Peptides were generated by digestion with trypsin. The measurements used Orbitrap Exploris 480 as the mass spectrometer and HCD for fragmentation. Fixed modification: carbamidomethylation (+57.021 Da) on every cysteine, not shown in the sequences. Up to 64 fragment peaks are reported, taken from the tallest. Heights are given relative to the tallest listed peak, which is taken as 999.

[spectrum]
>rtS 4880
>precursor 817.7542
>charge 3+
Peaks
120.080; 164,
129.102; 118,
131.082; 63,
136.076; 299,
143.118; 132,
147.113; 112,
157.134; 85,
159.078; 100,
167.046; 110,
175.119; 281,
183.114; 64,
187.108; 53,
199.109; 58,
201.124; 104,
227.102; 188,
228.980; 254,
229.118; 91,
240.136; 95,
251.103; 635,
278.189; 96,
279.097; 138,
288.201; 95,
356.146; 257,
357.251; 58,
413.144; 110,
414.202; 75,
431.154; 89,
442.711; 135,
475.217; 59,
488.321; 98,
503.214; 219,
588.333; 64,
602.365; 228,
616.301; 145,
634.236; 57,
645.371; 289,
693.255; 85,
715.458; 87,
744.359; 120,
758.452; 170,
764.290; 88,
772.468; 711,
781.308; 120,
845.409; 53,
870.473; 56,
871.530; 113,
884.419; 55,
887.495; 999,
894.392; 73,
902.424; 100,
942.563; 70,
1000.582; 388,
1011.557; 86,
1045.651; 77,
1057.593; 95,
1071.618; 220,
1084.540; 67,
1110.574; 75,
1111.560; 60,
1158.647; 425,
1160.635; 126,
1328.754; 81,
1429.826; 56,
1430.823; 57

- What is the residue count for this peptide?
  The peptide is 22 residues long.

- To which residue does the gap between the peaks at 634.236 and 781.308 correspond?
  Subtraction gives 147.072, which matches the residue mass of phenylalanine (F) (147.068).

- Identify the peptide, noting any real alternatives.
  1. DYPEEFIQTGISAIDGLNSLLR (confidence 99%)

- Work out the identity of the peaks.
  175.119	y1
288.201	y2
488.321	y4
602.365	y5
772.468	y7
887.495	y8
1000.582	y9
1071.618	y10
1158.647	y11
1328.754	y13
279.097	b2
634.236	b5
781.308	b6
894.392	b7
870.473	y8-NH3
251.103	a2
131.082	internal TG-CO
159.078	internal TG
183.114	internal IS-H2O
199.109	internal PE-CO
201.124	internal IS
227.102	internal PE
229.118	internal ID
356.146	internal PEE
503.214	internal PEEF
616.301	internal PEEFI
744.359	internal PEEFIQ
120.080	imm. F
136.076	imm. Y